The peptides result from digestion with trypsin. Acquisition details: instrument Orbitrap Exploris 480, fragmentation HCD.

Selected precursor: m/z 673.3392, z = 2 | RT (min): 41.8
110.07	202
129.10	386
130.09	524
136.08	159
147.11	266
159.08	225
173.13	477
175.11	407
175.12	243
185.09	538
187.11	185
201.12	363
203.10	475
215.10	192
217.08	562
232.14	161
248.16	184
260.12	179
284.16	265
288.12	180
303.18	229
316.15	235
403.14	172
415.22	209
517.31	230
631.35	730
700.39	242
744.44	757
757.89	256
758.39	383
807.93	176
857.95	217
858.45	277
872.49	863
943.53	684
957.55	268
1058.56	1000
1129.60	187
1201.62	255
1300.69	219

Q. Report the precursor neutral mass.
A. 1344.664 Da. Working: subtract the proton mass 1.00728 from the m/z, then multiply by 2.

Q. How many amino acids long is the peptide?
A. Residues: 13.

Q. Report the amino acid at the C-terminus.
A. Arginine, i.e. R.

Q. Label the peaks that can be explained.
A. 175.12 = y1+ +R; 232.14 = y2+ +G; 303.18 = y3+ +A; 517.31 = y5+ +TL; 631.35 = y6+ +N; 744.44 = y7+ +I; 872.49 = y8+ +Q; 943.53 = y9+ +A; 1058.56 = y10+ +N(deam); 1129.60 = y11+ +A; 217.08 = b2+ +TN(deam); 288.12 = b3+ +A; 403.14 = b4+ +N(deam); 260.12 = a3+

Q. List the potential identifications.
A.
1) TN(deam)AN(deam)AQINTLAGR	firm

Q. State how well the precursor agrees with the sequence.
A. theoretical_mz=673.3390; error=+0.4 ppm.

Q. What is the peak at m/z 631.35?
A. For m/z 631.35, the assignment is y6+: the last 6 residues (NTLAGR), charge 1+.